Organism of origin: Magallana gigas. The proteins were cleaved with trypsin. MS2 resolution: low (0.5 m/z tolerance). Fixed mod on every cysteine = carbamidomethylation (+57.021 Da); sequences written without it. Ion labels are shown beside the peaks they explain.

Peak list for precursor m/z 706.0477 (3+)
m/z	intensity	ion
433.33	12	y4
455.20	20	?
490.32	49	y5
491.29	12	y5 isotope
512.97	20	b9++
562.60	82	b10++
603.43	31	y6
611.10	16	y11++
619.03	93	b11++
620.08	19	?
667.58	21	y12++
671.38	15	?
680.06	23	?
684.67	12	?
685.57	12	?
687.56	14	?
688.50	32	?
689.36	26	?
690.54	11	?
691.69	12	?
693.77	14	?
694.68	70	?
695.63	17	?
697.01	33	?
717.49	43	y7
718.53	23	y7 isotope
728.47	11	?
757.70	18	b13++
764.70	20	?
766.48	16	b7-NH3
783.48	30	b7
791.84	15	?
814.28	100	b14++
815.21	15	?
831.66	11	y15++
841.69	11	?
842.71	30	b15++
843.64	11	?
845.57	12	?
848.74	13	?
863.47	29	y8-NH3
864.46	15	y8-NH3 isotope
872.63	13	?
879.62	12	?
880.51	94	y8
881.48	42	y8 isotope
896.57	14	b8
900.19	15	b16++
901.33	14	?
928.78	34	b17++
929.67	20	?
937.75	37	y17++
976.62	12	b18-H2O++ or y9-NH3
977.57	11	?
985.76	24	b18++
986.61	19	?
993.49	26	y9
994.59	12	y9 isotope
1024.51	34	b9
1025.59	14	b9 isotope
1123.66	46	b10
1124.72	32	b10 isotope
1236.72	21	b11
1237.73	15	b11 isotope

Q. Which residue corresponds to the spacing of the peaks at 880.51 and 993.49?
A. The gap is 112.98, which matches leucine or isoleucine (L/I), residue mass 113.08.

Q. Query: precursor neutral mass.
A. Using (m/z − 1.00728) × 3, the mass is 2115.121 Da.

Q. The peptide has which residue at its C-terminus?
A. Lysine (K)

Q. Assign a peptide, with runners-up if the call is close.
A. LEIVDNVIQVLYNLGDGNK
Match confidence: 99%

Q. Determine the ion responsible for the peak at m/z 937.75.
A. m/z 937.75 is y17++: the last 17 residues (IVDNVIQVLYNLGDGNK), charge 2+.

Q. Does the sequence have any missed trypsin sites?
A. No.

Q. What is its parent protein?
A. Neural-cadherin (CGI_10014372, K1Q7G7), residues 1723 to 1741; the same sequence is also encoded elsewhere (other genes: 1).

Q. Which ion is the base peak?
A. The annotation at m/z 814.28 is b14++, which stands for the first 14 residues (LEIVDNVIQVLYNL), charge 2+.